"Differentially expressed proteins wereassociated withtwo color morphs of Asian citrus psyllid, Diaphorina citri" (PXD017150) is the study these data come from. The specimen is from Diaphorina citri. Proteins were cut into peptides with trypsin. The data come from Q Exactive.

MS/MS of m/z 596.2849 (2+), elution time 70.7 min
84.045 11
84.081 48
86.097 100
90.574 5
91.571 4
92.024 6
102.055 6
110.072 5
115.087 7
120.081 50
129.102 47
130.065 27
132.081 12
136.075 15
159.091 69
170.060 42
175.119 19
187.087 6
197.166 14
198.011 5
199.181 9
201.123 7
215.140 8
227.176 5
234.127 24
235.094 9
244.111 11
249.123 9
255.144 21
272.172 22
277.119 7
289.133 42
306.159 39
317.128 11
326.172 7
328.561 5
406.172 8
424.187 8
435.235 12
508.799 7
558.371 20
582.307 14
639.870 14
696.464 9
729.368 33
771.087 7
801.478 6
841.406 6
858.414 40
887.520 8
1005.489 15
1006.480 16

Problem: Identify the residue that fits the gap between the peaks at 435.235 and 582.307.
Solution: The interval measures 147.072 and matches phenylalanine (F), residue mass 147.068.

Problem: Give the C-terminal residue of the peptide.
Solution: R (arginine).

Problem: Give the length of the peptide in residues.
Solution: It has 8 residues.

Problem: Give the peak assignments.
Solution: {"y1 +R": 175.119, "y2 +P": 272.172, "y3 +Y": 435.235, "y4 +F": 582.307, "y5 +F": 729.368, "y6 +E": 858.414, "y7 +F": 1005.489, "y2-NH3": 255.144, "a2": 306.159, "internal-FEF": 424.187, "imm(E-H2O)": 84.045, "imm(E)": 102.055, "imm(F)": 120.081, "imm(Y)": 136.075, "imm(W)": 159.091}

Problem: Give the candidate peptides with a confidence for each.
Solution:
1) WFEFFYPR (prob. 99%)

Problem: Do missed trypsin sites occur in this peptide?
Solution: No missed sites.

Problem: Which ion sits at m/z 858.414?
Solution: The peak at m/z 858.414 is the ion y6, which here means the last 6 residues (EFFYPR), charge 1+.

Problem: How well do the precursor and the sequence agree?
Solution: Compared with the calculated m/z (596.2847), the error amounts to +0.3 ppm.